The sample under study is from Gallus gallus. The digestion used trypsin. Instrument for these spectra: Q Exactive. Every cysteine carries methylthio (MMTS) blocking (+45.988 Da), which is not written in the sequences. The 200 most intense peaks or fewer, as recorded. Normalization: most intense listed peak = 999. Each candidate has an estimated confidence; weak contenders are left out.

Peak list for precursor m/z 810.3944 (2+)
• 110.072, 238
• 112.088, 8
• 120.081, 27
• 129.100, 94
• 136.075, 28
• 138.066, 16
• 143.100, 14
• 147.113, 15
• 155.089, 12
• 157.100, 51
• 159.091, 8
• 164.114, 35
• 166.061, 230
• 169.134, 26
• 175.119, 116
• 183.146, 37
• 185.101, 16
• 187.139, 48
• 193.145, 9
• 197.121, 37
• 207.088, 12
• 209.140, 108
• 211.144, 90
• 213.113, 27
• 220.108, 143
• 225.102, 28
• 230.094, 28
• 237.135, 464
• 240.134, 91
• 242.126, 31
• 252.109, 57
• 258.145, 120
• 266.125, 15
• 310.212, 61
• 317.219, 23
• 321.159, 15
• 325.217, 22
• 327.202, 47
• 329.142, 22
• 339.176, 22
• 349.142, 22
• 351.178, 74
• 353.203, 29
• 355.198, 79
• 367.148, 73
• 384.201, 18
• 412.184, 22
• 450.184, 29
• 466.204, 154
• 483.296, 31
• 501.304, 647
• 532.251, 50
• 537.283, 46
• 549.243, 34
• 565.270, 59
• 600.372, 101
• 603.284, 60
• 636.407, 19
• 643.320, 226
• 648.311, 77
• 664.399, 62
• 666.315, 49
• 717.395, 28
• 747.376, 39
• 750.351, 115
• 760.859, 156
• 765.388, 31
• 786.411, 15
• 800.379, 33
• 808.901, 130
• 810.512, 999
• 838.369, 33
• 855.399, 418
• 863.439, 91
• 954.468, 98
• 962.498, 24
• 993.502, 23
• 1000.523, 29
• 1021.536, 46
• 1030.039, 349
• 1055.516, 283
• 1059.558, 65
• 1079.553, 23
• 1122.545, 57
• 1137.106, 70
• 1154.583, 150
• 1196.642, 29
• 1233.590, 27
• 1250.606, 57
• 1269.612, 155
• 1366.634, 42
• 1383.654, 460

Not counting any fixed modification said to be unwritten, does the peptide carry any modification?
The answer is no.

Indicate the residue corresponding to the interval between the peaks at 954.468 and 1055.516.
A gap of 101.048 fits threonine (T), residue mass 101.048.

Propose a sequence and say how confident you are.
1) VHNDVTVPDFSAYR [very high]

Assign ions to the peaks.
110.072 = Imm-H | 112.088 = Imm-R-NH3 | 120.081 = Imm-F | 136.075 = Imm-Y | 175.119 = y1 | 209.140 = a2 | 237.135 = b2 | 252.109 = internal HN | 321.159 = y2-NH3 | 351.178 = b3 | 466.204 = b4 | 565.270 = b5 | 643.320 = y5 | 648.311 = b6-H2O | 666.315 = b6 | 747.376 = b7-H2O | 760.859 = y13^2 | 765.388 = b7 | 838.369 = y7-NH3 | 855.399 = y7 | 954.468 = y8 | 1055.516 = y9 | 1154.583 = y10 | 1269.612 = y11 | 1366.634 = y12-NH3 | 1383.654 = y12

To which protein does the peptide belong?
Cytochrome b-c1 complex subunit Rieske, mitochondrial (UQCRFS1, Q5ZLR5), residues 77 to 90.

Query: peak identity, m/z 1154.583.
m/z 1154.583 is identified as y10, representing the last 10 residues (VTVPDFSAYR), charge 1+.

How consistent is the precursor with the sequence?
Theoretical m/z = 810.3943, thus error = +0.2 ppm.